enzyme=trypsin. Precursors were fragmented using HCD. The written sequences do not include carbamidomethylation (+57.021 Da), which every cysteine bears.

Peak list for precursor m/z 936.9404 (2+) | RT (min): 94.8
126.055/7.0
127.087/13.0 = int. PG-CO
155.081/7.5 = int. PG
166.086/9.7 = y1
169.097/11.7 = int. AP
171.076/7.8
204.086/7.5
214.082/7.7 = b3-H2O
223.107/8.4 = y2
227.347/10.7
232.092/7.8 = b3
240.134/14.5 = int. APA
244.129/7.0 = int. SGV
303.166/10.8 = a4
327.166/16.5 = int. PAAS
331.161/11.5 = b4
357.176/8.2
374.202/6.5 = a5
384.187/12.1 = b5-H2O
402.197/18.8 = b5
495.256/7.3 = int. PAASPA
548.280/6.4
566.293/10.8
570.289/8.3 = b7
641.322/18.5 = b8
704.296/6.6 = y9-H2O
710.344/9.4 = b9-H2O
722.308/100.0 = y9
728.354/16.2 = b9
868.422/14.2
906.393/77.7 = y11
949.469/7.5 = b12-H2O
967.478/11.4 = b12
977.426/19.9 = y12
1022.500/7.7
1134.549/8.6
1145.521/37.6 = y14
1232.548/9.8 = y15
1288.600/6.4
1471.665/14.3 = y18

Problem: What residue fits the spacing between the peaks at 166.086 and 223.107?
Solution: A residue mass of 57.021, that of glycine (G), matches the observed gap of 57.021.

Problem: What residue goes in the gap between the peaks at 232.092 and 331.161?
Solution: Difference 99.069, in line with valine (V) (residue mass 99.068).

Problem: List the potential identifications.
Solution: SSGVAPAASPAAPSPGSSGGGGF
Confidence in the match: 99%

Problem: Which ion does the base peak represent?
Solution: The peak at m/z 722.308 comes from y9, that is, the last 9 residues (PGSSGGGGF), charge 1+.

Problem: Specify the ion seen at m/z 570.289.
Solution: The peak at m/z 570.289 belongs to b7, i.e. the first 7 residues (SSGVAPA), charge 1+.